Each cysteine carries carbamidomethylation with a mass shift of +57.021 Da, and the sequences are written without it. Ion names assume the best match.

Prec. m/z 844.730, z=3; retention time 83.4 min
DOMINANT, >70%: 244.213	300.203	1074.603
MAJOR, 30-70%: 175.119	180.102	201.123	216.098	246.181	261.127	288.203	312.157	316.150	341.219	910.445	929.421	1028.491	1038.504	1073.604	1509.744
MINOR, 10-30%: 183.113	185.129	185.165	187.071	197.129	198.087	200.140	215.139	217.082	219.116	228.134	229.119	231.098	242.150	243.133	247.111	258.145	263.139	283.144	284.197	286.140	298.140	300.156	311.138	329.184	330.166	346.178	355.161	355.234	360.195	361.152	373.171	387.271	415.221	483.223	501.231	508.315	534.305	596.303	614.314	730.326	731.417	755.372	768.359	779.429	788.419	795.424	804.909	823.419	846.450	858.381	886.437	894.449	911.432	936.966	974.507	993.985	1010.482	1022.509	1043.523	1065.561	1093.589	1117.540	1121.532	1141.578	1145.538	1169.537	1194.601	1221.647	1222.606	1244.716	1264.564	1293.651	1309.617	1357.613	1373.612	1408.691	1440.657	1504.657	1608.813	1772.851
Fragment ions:
175.12: y1
288.20: y2
387.27: y3
534.31: y4
795.42: y6
910.45: y7
1038.50: y8
1169.54: y9
1357.61: y11
1504.66: y12
286.14: b3
373.17: b4
501.23: b5
614.31: b6
731.42: y6-CH4SO
846.45: y7-CH4SO
974.51: y8-CH4SO
1440.66: y12-CH4SO
355.16: b4-H2O
483.22: b5-H2O
596.30: b6-H2O
258.15: a3
What it could be: {"GDLSQISEVVM(ox)STMQDNFM(ox)VIR": 0.55, "GDLSQISEVVMSTM(ox)QDNFM(ox)VIR": 0.40}
From protein: Unconventional myosin IB (EHI_110810, C4LUC7)
Likely co-fragmented peptide: LGEETEAAGAVLM(ox)VNTYVTDVENKGEEYVVK [z=4] - y2 246.18, b3 300.16, y4 508.32, b7 730.33, y7 823.42, b9 858.38, b10 929.42, b11 1028.49, y9 1065.56, b12 1141.58, y10 1194.60, y12 1408.69, y13 1509.74, y14 1608.81

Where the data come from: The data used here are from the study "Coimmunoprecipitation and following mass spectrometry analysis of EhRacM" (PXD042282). Sample organism: Entamoeba histolytica HM-1:IMSS. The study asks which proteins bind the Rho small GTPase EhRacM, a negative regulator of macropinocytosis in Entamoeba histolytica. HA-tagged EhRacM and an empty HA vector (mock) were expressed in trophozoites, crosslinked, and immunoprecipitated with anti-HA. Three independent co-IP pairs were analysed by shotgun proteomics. Experimental condition: strain: HM-1:IMSS; material: trophozoites; genotype: empty vector (pEhEx-HA mock); treatment: DSP crosslinking; medium: BIS medium; extract: anti-HA co-immunoprecipitation eluate. Digested with trypsin. Instrument used: Orbitrap Fusion Lumos.